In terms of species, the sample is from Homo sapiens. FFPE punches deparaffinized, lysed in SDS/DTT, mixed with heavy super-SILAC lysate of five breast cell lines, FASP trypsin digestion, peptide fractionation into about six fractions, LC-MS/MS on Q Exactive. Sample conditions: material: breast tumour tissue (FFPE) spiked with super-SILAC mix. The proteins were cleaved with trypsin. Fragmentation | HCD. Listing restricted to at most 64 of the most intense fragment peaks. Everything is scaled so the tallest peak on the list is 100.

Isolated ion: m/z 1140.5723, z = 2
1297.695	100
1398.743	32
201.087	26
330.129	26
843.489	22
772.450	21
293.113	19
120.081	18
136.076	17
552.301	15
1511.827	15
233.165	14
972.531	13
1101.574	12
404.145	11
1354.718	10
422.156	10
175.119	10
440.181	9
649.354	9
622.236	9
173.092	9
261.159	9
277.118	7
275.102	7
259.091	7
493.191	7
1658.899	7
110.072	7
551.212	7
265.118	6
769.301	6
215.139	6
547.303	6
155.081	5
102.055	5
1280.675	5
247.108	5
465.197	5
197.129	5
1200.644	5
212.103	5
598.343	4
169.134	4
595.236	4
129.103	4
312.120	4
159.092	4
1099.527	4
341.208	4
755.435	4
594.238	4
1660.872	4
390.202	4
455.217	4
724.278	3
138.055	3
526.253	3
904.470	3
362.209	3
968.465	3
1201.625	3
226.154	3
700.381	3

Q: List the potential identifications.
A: AEEYEFLTPVEEAPKGMLAR
Est. probability: 0.99

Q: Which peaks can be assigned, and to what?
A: y12 1297.695 | y13 1398.743 | b2 201.087 | b3 330.129 | y8 843.489 | y7 772.450 | int. EY 293.113 | Imm-F 120.081 | Imm-Y 136.076 | y14 1511.827 | int. FL-CO 233.165 | y9 972.531 | y10 1101.574 | int. EEY-H2O 404.145 | int. EEY 422.156 | y1 175.119 | int. YEF 440.181 | y12++ 649.354 | b5 622.236 | a2 173.092 | int. FL 261.159 | int. EF 277.118 | int. EY-H2O 275.102 | int. EE 259.091 | b4 493.191 | y15 1658.899 | int. EY-CO 265.118 | b6 769.301 | int. LT 215.139 | y5 547.303 | Imm-E 102.055 | y12-NH3 1280.675 | a4 465.197 | int. PV 197.129 | y11 1200.644 | int. PKGMLA 598.343 | int. PV-CO 169.134 | b3-H2O 312.120 | a5 594.238 | int. EFL 390.202 | int. PVEE 455.217 | int. PVEEA 526.253 | int. FLT 362.209 | int. PK 226.154

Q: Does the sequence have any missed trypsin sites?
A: 1 altogether: after K15.

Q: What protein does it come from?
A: Rho GDP-dissociation inhibitor 1 (ARHGDIA, P52565), residues 153 to 172.

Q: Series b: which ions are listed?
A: b2, b3, b4, b5 and b6.